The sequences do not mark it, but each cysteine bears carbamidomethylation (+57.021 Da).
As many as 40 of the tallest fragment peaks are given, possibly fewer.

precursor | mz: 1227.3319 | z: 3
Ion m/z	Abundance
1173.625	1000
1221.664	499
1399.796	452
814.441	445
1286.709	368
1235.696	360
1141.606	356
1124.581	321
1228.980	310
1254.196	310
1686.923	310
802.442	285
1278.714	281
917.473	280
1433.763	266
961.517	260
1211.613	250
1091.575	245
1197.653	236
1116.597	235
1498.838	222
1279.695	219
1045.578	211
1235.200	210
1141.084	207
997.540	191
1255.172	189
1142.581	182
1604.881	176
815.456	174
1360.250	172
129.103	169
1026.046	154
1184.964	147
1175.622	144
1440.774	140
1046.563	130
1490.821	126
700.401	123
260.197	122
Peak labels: 129.103 (y1-H2O); 260.197 (y2); 700.401 (y13²⁺); 802.442 (y7); 814.441 (b7); 815.456 (y15²⁺); 917.473 (y8); 961.517 (b8); 997.540 (b18²⁺); 1026.046 (b19²⁺); 1045.578 (y9); 1091.575 (b20²⁺); 1116.597 (y10); 1124.581 (b9); 1141.084 (b21²⁺); 1173.625 (y11); 1197.653 (b22²⁺); 1211.613 (b10); 1221.664 (precursor-NH3³⁺); 1235.200 (y24²⁺); 1235.696 (y24²⁺ 13C); 1254.196 (b23²⁺); 1278.714 (y25²⁺); 1286.709 (y12); 1360.250 (y26²⁺); 1399.796 (y13); 1433.763 (y27²⁺); 1498.838 (y14); 1686.923 (y16)
Peptide call: KSKENNIFYSPISITSALGMVLLGAKDNTAQQIK
How sure: very likely
Molecular formula: C163H271N43O51S | Theoretical neutral mass: 3678.9655 Da | Precursor mass error: +2.3 ppm | Cleavages seen: 15 of 33 | Observed mass: 3678.974 Da | Order not shown by the fragments: K1-I7, P11-L18, N28-Q32, I33-K34

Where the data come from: Organism: Homo sapiens. Enzyme: trypsin. Note that fragmentation was by HCD.